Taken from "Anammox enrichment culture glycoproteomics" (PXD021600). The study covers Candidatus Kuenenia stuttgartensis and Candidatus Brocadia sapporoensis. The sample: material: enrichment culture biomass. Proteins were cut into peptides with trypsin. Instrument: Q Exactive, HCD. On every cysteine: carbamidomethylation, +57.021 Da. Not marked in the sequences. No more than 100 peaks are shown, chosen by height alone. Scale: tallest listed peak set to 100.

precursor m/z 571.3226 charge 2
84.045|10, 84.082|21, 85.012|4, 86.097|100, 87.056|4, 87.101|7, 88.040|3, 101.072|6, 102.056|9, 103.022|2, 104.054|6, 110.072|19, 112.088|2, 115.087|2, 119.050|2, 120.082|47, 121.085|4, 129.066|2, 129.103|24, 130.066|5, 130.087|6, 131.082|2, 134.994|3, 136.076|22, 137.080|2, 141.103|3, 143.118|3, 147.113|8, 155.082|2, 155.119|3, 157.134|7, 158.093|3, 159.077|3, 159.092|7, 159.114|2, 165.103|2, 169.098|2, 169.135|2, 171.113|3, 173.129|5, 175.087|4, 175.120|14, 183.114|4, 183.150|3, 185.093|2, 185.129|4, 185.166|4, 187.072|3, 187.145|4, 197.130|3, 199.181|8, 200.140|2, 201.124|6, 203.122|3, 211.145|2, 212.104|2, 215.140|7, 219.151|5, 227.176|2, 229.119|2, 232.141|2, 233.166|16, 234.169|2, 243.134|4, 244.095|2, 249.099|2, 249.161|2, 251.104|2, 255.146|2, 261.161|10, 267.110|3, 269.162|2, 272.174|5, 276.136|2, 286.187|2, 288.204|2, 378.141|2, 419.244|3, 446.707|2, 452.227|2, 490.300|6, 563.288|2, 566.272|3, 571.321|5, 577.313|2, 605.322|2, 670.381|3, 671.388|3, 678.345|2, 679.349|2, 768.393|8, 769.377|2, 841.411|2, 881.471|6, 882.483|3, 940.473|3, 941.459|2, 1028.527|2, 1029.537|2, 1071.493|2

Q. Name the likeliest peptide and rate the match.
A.
1. IFIYDTTLR 90%

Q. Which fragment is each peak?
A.
y1	175.12
y2	288.20
y4	490.30
y5	605.32
y6	768.39
y7	881.47
b2	261.16
y1-NH3	158.09
a2	233.17
p²⁺	571.32
internal-TL-CO	187.15
internal-TL-H2O	197.13
internal-TL	215.14
imm(L/I)	86.10
imm(D)	88.04
imm(R-NH3)	112.09
imm(F)	120.08
imm(Y)	136.08
imm(L/I) M+1	87.10
imm(F) M+1	121.09
imm(Y) M+1	137.08
a2 M+1	234.17
y7 M+1	882.48

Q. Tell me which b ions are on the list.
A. b2.